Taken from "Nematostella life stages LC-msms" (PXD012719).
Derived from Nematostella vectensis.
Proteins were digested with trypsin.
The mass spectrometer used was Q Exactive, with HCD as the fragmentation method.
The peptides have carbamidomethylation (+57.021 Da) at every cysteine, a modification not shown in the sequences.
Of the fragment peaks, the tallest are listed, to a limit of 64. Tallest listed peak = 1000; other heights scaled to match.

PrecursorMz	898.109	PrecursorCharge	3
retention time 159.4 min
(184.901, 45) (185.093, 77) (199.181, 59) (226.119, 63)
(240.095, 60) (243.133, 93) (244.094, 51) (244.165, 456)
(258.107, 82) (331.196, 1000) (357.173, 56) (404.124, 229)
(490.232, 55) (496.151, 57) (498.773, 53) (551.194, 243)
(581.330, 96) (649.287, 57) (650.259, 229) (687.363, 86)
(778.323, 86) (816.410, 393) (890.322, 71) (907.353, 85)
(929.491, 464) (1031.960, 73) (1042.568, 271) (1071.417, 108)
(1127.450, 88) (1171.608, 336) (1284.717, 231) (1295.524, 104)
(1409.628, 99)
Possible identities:
- CDQFVQEYGPALIEILEQEVSPK - 99%
Mods: only the fixed ones
Elemental formula: C120H186N28O40S
Theoretical neutral mass: 2691.3102 Da
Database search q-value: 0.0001
Protein match: Prosaposin (NEMVEDRAFT_v1g248018, A7SXX5)
Protein's organism: Nematostella vectensis
Order taken from the database: C1-Q3, Y8-G9, P10-A11, Q18-V20, P22-K23
Matched peaks: 244.165 (y(2)) | 331.196 (y(3)) | 687.363 (y(6)) | 816.410 (y(7)) | 929.491 (y(8)) | 1042.568 (y(9)) | 1171.608 (y(10)) | 1284.717 (y(11)) | 404.124 (b(3)) | 551.194 (b(4)) | 650.259 (b(5)) | 778.323 (b(6)) | 907.353 (b(7)) | 1127.450 (b(9)) | 1295.524 (b(11)) | 890.322 (b(7)-NH3) | 185.093 (internal SP) | 226.119 (internal GPA) | 240.095 (internal QE-H2O) | 243.133 (internal IE) | 244.094 (internal DQ) | 258.107 (internal QE) | 357.173 (internal VQE) | 490.232 (internal DQFV)